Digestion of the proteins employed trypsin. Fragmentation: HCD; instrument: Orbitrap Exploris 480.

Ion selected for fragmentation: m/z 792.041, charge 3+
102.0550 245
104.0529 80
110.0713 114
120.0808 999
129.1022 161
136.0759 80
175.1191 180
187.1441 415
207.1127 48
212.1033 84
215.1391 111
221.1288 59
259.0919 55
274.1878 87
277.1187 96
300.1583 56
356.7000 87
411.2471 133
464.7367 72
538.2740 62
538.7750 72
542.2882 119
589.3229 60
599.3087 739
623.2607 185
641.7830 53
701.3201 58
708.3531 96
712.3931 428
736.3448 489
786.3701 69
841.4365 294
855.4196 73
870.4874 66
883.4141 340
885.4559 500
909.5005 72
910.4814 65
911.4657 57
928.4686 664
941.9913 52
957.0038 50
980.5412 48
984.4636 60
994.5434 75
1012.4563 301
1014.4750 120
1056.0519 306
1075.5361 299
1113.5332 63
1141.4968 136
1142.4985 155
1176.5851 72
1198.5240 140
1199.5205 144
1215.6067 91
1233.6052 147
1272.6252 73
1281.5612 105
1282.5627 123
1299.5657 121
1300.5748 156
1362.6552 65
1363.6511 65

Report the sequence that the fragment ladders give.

Precursor m/z 792.041 at 3+ works out to 2373.101 Da neutral mass.

y series from the C-terminal end, starting value H2O + H+ (19.018):
y1 175.1191: +156.1013 = R
y2 274.1878: +99.0687 = V
y3 411.2471: +137.0593 = H
y4 542.2882: +131.0411 = M
y5 599.3087: +57.0205 = G
y6 712.3931: +113.0844 = L/I
y7 841.4365: +129.0434 = E
y8 928.4686: +87.0321 = S
y9 1075.5361: +147.0675 = F
y10 1176.5851: +101.0490 = T
y11 1233.6052: +57.0201 = G
y12 1362.6552: +129.0500 = E
MH+ minus the last y ion: 1011.45 = a gap, not read here

b fragments, read from the N-terminus, starting with one proton (1.007):
b? 623.2607: +622.2534 = a gap, not read here
b? 736.3448: +113.0841 = L/I
b? 883.4141: +147.0693 = F
b? 1012.4563: +129.0422 = E
b? 1141.4968: +129.0405 = E
b? 1198.5240: +57.0272 = G
b? 1299.5657: +101.0417 = T

Reading, N- to C-terminus: <gap 622.2534>LFEEGTFSELGMHVR (unresolved stretches are given as masses). L stands for leucine or isoleucine, which have the same mass.

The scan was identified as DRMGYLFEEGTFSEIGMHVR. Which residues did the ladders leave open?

622.2534: DRMGY, 622.253 by calculation
The whole peptide comes to 2373.088 Da, against 2373.101 measured.

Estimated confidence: confident, 99%
Interpreted peaks: 102.0550 (immonium E), 104.0529 (immonium M), 110.0713 (immonium H), 120.0808 (immonium F), 136.0759 (immonium Y), 175.1191 (y1+), 259.0919 (internal-EE), 274.1878 (y2+), 277.1187 (internal-FE), 300.1583 (y5++), 356.7000 (y6++), 411.2471 (y3+), 464.7367 (y8++), 538.2740 (y9++), 538.7750 (y9++ 13C), 542.2882 (y4+), 599.3087 (y5+), 623.2607 (b5+), 708.3531 (a6+), 712.3931 (y6+), 736.3448 (b6+), 841.4365 (y7+), 855.4196 (a7+), 883.4141 (b7+), 928.4686 (y8+), 984.4636 (a8+), 1012.4563 (b8+), 1075.5361 (y9+), 1141.4968 (b9+), 1142.4985 (b9+ 13C), 1176.5851 (y10+), 1198.5240 (b10+), 1199.5205 (b10+ 13C), 1233.6052 (y11+), 1281.5612 (b11-H2O+), 1282.5627 (b11-H2O+ 13C), 1299.5657 (b11+), 1300.5748 (b11+ 13C), 1362.6552 (y12+), 1363.6511 (y12+ 13C)